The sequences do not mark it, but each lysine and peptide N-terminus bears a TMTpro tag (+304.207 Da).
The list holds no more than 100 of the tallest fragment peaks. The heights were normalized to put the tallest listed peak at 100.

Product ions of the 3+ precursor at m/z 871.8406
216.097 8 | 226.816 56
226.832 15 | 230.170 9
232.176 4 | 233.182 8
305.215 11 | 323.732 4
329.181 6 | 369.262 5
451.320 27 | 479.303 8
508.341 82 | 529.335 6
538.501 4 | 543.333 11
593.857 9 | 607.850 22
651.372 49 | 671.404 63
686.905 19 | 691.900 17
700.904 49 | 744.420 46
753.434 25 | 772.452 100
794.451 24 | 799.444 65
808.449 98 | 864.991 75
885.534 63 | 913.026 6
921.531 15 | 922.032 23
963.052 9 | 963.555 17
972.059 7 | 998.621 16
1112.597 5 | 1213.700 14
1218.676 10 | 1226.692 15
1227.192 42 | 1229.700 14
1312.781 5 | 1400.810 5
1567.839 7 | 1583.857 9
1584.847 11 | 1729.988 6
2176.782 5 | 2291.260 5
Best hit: KYGQESVSQIITYGK (99%)
Calculated monoisotopic mass: 2612.4995 Da; Precursor error: +0.2 ppm; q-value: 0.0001; Protein: DNA polymerase III subunit alpha (dnaE, Q6MLD4); Location: 435-449; Taxon: Bdellovibrio bacteriovorus; Order not shown by the fragments: Y2-G3
Identified fragments:
| m/z | ion |
|---|---|
| 216.10 | SQ internal |
| 305.22 | cleaved tag |
| 329.18 | SQI internal |
| 369.26 | b(1) 2+ |
| 451.32 | y(1) |
| 479.30 | b(3) 2+ |
| 508.34 | y(2) |
| 543.33 | b(4) 2+ |
| 607.85 | b(5) 2+ |
| 651.37 | b(6) 2+ |
| 671.40 | y(3) |
| 691.90 | b(7)-H2O 2+ |
| 700.90 | b(7) 2+ |
| 744.42 | b(8) 2+ |
| 772.45 | y(4) |
| 799.44 | b(9)-H2O 2+ |
| 808.45 | b(9) 2+ |
| 864.99 | b(10) 2+ |
| 885.53 | y(5) |
| 913.03 | b(11)-NH3 2+ |
| 921.53 | b(11) 2+ |
| 922.03 | b(11) 2+ isotope |
| 963.05 | b(12)-H2O 2+ |
| 963.56 | b(12)-H2O 2+ isotope |
| 972.06 | b(12) 2+ |
| 998.62 | y(6) |
| 1213.70 | y(8) |
| 1312.78 | y(9) |
| 1400.81 | b(7) |

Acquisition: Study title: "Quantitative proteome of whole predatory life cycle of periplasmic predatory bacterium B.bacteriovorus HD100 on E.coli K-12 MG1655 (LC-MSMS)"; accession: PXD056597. Sample source (organism): Bdellovibrio bacteriovorus HD100. Conditions of this sample: strain: HD100 and K-12 MG1655; material: cell pellet; genotype: wild type; medium: Ca/HEPES buffer. Digest: trypsin. Instrument | Orbitrap Fusion Lumos.